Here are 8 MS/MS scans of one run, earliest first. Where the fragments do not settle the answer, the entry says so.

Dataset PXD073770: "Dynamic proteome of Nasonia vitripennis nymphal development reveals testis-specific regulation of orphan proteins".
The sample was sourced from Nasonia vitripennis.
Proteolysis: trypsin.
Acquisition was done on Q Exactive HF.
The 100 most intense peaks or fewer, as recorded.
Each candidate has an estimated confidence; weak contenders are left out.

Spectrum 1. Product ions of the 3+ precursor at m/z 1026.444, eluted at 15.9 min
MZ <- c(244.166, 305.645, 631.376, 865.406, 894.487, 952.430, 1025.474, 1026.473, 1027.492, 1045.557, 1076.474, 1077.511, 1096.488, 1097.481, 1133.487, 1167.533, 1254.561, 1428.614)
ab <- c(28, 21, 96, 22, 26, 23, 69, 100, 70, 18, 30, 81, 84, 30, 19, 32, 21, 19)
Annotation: y2 244.166; y9 865.406; y10 952.430; b12 1076.474; y12 1096.488; b13 1133.487; y13 1167.533; y14 1254.561; y16 1428.614
Ranked matches:
* SKVAGGSC(+57.02)SNGAGPSGEGSSSSAGSSSSASM(+15.99)AAPK picked at isotope +2 (85%)
Intensity explained: 35%; Protein's organism: Nasonia vitripennis; Measured neutral mass: 3076.310 Da (M+2 peak)

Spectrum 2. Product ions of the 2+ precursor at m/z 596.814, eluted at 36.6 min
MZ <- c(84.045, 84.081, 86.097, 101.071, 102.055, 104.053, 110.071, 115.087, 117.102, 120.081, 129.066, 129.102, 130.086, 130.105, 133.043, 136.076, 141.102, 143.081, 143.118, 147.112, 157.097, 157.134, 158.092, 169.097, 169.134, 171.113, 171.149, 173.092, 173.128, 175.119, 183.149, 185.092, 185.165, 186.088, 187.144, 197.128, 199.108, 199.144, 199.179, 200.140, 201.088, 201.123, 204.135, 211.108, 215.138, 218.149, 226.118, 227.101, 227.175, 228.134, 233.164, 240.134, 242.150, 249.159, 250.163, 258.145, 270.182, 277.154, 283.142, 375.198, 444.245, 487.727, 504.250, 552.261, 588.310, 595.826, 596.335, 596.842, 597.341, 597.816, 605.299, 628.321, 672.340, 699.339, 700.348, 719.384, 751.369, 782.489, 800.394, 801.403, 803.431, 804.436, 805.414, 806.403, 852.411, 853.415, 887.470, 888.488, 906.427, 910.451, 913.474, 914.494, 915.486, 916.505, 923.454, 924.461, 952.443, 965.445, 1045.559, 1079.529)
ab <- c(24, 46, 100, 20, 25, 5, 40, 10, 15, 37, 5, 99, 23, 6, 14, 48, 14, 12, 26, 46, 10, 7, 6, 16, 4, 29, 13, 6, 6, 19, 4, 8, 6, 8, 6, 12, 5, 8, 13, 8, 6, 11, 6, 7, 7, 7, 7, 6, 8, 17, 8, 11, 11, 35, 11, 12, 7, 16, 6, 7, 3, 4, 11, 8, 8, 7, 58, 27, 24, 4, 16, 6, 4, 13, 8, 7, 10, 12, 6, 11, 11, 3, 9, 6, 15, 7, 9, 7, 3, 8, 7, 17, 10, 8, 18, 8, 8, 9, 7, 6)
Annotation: K-NH3 immonium 84.081; L/I immonium 86.097; y1-H2O 129.102; y1-NH3 130.086; y1-H2O isotope 130.105; Y immonium 136.076; a2 143.118; y1 147.112; b2 171.113; y2 204.135; int GVA 228.134; b3 270.182; y4 375.198; y6 588.310; b7 719.384; y7 751.369; b8-NH3 801.403; y8 852.411; y8 isotope 853.415; y9-NH3 906.427; y9 923.454; y9 isotope 924.461; y11 1079.529
Ranked matches:
* IGVATYNVNGGK (90%)
Intensity explained: 39%; Measured neutral mass: 1191.613 Da

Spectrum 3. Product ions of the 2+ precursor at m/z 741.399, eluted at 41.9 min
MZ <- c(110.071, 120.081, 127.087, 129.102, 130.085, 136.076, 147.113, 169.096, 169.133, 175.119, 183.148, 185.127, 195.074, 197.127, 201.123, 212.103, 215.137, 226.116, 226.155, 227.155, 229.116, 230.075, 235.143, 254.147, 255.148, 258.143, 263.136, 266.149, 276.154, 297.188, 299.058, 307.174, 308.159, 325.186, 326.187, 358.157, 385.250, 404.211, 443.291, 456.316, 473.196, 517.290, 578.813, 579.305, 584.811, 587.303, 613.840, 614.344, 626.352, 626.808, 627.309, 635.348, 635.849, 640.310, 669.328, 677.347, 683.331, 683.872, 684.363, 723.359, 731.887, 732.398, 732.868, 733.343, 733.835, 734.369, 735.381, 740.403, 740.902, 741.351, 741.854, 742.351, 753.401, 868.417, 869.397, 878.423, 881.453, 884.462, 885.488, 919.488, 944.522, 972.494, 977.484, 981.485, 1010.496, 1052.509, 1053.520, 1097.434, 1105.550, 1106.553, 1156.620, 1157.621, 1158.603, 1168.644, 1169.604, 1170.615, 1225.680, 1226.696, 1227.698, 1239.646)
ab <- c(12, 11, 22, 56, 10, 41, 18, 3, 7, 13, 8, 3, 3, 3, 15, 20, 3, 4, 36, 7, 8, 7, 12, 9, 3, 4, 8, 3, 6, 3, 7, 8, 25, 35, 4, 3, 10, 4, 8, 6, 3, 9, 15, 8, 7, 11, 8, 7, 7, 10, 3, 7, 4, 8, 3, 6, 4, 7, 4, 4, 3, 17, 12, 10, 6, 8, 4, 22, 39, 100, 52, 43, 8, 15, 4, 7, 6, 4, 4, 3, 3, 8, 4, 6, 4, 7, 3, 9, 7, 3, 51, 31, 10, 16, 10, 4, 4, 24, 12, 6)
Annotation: y1-H2O 129.102; y1-NH3 130.085; y1 147.113; b2-NH3 195.074; b2 212.103; y2-H2O 258.143; y2 276.154; a3 297.188; b3-H2O 307.174; b3-NH3 308.159; b3 325.186; b3 isotope 326.187; y3 404.211; y4 517.290; y10++ 578.813; y11-H2O++ 626.352; y11++ 635.348; y11++ isotope 635.849; y12++ 683.872; prec-H2O++ 731.887; prec-NH3++ 732.398; prec++ 740.902; y8 944.522; y10 1156.620; y10 isotope 1157.621
Ranked matches:
* NPLPDKDAILQEK picked at isotope +1 (90%)
Intensity explained: 33%; Protein's organism: Nasonia vitripennis; Measured neutral mass: 1480.783 Da (M+1 peak)

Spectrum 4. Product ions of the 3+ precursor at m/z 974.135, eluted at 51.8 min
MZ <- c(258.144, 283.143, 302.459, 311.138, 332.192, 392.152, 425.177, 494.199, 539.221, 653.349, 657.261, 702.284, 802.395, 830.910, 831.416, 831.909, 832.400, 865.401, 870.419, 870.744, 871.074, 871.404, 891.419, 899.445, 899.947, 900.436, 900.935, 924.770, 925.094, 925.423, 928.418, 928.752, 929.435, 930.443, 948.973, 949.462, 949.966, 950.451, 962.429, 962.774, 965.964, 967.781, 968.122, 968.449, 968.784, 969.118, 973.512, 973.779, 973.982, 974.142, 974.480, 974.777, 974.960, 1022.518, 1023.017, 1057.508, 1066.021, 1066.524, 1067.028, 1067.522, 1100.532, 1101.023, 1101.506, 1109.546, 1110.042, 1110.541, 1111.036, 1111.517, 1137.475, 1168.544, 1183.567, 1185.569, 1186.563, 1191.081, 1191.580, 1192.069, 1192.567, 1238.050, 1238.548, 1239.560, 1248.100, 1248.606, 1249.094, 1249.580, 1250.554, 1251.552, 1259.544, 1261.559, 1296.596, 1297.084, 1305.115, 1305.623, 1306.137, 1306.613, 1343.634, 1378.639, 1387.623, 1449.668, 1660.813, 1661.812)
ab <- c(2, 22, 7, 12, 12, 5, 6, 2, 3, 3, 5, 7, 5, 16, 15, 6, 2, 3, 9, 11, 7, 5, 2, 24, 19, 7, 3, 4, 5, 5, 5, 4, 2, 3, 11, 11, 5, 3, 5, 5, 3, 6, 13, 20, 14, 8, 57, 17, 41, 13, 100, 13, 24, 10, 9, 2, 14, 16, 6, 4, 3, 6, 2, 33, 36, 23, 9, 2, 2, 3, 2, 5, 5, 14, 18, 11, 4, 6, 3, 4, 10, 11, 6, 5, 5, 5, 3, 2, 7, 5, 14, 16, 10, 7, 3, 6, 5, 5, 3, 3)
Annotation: y2-NH3 258.144; a2 283.143; b2 311.138; y3 332.192; int YNN 392.152; b3 425.177; b4 539.221; b5 702.284; y15++ 802.395; y16++ 830.910; y16++ isotope 831.416; y23+++ 832.400; y17++ 899.445; y17++ isotope 899.947; y25+++ 924.770; y18++ 948.973; prec-H2O+++ 967.781; prec-NH3+++ 968.122; prec-NH3+++ isotope 968.449; prec-NH3+++ 2nd isotope 968.784; prec-NH3+++ 3rd isotope 969.118; y19++ 1022.518; y19++ isotope 1023.017; y20-NH3++ 1057.508; y20++ 1066.021; y20++ isotope 1066.524; y20++ 2nd isotope 1067.028; y20++ 3rd isotope 1067.522; y21-H2O++ 1100.532; y21-NH3++ 1101.023; y21++ 1109.546; y21++ isotope 1110.042; y21++ 2nd isotope 1110.541; y21++ 3rd isotope 1111.036; y11-H2O 1185.569; y11-H2O isotope 1186.563; y22++ 1191.081; y22++ isotope 1191.580; b22++ 1238.050; b22++ isotope 1238.548; y23-NH3++ 1239.560; y23++ 1248.100; y23++ isotope 1248.606; b10 1259.544; y24-NH3++ 1296.596; y24++ 1305.115; y24++ isotope 1305.623; b25-NH3++ 1378.639; y16 1660.813; y16 isotope 1661.812
Ranked matches:
* FYNNYSSFVHGGLETNRESNSAIGQK picked at isotope +1 (99%)
Intensity explained: 52%; Measured neutral mass: 2919.383 Da (M+1 peak)

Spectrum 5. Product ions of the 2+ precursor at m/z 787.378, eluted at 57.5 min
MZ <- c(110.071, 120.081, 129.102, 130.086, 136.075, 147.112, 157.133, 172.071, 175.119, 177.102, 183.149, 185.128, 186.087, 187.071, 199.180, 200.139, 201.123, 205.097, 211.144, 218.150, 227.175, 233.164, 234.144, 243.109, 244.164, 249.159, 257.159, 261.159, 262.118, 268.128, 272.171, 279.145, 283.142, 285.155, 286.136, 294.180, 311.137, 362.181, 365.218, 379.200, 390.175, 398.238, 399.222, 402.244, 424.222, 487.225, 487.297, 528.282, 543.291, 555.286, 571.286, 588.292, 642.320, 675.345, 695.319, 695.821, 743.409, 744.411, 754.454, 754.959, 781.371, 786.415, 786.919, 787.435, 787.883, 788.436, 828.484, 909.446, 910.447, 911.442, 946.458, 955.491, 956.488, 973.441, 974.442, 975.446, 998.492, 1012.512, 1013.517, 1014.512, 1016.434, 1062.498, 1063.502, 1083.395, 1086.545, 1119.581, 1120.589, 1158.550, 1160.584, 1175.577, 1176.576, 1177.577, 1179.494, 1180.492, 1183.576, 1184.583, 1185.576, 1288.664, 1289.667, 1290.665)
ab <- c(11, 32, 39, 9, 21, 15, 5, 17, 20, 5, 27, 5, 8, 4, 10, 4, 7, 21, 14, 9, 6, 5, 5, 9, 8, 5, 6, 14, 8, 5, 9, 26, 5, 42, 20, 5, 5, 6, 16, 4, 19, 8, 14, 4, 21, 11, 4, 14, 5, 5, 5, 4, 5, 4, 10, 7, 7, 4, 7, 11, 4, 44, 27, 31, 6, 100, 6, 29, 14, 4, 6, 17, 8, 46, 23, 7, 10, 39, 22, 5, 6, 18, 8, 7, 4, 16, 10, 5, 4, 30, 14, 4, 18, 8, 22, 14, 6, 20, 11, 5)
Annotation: F immonium 120.081; y1-H2O 129.102; y1-NH3 130.086; Y immonium 136.075; y1 147.112; a2 177.102; b2 205.097; int GGQ 243.109; b3 262.118; y2 294.180; a4 362.181; b4 390.175; b5 487.225; y8-CH4SO 909.446; y8-CH4SO isotope 910.447; y8 973.441; y8 isotope 974.442; y8 2nd isotope 975.446; y10-CH4SO 1119.581; y10-CH4SO isotope 1120.589; y10 1183.576; y10 isotope 1184.583
Ranked matches:
* FGGQPIPNGM(+15.99)YTFK picked at isotope +1 (99%)
Intensity explained: 28%; Measured neutral mass: 1572.741 Da (M+1 peak)

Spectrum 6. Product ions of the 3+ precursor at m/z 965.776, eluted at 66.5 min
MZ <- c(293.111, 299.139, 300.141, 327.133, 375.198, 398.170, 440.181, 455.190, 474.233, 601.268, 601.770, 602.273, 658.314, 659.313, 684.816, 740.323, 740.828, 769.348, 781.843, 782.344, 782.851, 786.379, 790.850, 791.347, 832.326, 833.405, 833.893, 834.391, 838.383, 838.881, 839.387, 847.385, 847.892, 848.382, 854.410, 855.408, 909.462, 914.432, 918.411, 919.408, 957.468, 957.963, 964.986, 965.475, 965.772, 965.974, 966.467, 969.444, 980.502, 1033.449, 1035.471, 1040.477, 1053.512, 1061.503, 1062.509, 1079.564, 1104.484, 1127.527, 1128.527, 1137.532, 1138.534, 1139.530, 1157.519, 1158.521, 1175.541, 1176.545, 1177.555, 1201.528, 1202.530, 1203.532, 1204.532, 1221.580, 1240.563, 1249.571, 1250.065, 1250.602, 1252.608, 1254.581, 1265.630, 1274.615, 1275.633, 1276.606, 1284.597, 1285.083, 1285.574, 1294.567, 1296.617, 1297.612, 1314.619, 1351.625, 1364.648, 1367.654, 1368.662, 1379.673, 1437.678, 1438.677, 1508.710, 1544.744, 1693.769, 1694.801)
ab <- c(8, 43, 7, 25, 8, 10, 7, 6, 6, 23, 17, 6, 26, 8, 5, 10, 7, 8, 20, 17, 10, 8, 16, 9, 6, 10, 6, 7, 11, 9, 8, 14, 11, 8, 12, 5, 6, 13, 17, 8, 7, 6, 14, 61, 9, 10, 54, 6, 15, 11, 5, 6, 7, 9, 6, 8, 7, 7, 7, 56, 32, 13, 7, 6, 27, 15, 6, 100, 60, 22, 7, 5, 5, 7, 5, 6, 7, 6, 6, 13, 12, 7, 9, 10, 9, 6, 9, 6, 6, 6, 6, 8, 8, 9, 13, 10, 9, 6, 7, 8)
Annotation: a2 299.139; a2 isotope 300.141; b2 327.133; b3 398.170; b4 455.190; y11++ 601.268; y11++ isotope 601.770; y11++ 2nd isotope 602.273; b12++ 740.323; b12++ isotope 740.828; b13-H2O++ 781.843; b13-H2O++ isotope 782.344; b13-H2O++ 2nd isotope 782.851; b13++ 790.850; b13++ isotope 791.347; b14-H2O++ 838.383; b14-H2O++ isotope 838.881; b14-H2O++ 2nd isotope 839.387; b14++ 847.385; b14++ isotope 847.892; y8-CH4SO 854.410; y8-CH4SO isotope 855.408; y8 918.411; y8 isotope 919.408; y9-CH4SO 969.444; y9 1033.449; y10-CH4SO 1040.477; y10 1104.484; y20++ 1127.527; y11-CH4SO 1137.532; y11-CH4SO isotope 1138.534; y11-CH4SO 2nd isotope 1139.530; b9 1157.519; b9 isotope 1158.521; y11 1201.528; y11 isotope 1202.530; y11 2nd isotope 1203.532; y11 3rd isotope 1204.532; y22-NH3++ 1240.563; y23++ 1284.597; b10 1294.567; y12-H2O 1296.617; y12-H2O isotope 1297.612; y12 1314.619; b14 1693.769
Ranked matches:
* YYAGWC(+57.02)DKIHGQTIPADGGFFSM(+15.99)TR picked at isotope +1 (99%)
Intensity explained: 55%; Protein's organism: Nasonia vitripennis; Measured neutral mass: 2894.306 Da (M+1 peak)

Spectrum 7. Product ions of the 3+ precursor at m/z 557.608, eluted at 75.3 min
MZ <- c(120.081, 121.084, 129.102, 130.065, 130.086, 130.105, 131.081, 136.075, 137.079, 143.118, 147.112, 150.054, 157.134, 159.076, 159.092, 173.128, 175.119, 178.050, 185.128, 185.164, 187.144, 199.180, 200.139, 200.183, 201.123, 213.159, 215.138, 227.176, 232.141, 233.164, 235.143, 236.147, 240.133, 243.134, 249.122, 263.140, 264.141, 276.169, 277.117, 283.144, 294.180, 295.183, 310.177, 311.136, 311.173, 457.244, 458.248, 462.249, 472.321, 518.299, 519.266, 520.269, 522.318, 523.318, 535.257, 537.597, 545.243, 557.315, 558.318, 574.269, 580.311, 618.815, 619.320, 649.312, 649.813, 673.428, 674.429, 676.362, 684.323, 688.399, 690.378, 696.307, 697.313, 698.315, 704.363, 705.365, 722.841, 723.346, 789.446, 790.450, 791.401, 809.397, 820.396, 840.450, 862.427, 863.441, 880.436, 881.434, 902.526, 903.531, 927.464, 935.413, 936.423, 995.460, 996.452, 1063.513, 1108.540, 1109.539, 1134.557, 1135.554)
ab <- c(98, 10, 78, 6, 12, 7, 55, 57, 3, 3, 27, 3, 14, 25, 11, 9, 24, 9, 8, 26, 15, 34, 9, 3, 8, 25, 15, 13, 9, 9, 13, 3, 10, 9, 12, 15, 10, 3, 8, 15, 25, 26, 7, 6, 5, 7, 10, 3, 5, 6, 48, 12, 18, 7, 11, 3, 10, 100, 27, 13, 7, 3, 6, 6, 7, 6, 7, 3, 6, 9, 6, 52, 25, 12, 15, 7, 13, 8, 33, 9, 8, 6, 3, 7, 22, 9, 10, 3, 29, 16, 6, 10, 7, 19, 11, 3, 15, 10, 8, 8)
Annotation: none made
Ranked matches: unidentified
Measured neutral mass: 1669.802 Da

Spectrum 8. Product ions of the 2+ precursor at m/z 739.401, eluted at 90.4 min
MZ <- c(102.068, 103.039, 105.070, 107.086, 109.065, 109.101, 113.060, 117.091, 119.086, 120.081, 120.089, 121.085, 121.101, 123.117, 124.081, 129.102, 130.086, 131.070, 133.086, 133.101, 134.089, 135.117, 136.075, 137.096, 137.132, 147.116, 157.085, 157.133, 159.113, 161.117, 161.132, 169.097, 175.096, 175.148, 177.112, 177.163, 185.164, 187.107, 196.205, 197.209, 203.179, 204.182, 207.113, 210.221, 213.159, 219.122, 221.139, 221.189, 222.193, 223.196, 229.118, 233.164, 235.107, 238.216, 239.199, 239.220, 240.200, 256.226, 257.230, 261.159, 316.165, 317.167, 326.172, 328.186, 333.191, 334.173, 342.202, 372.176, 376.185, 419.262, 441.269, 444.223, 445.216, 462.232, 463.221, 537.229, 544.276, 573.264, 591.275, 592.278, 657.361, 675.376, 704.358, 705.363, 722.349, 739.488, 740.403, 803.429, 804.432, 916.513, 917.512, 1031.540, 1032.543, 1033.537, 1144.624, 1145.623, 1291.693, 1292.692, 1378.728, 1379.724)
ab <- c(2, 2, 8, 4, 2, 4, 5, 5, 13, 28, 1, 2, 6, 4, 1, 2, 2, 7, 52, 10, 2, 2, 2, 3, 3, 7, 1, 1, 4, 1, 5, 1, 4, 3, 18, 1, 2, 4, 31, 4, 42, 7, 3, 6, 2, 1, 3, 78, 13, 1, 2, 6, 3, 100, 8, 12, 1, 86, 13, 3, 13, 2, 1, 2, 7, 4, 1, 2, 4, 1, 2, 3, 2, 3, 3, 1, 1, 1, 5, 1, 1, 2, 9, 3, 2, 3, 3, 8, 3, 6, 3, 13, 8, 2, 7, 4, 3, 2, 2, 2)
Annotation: F immonium 120.081; F immonium isotope 121.085; y1-H2O 129.102; y1-NH3 130.086; a2 159.113; b2-H2O 169.097; b2 187.107; b3-H2O 316.165; b3-H2O isotope 317.167; y2 333.191; b3 334.173; y3-H2O 444.223; y3 462.232; b5-H2O 544.276; y4-H2O 573.264; y4 591.275; y4 isotope 592.278; b6-H2O 657.361; b6 675.376; y5 704.358; y5 isotope 705.363; y6 803.429; y6 isotope 804.432; y7 916.513; y7 isotope 917.512; y8 1031.540; y8 isotope 1032.543; y9 1144.624; y9 isotope 1145.623; y10 1291.693; y10 isotope 1292.692; y11 1378.728; y11 isotope 1379.724
Ranked matches:
* VSFLDLVLEEWK (99%)
Intensity explained: 20%; Protein's organism: Nasonia vitripennis; Measured neutral mass: 1476.787 Da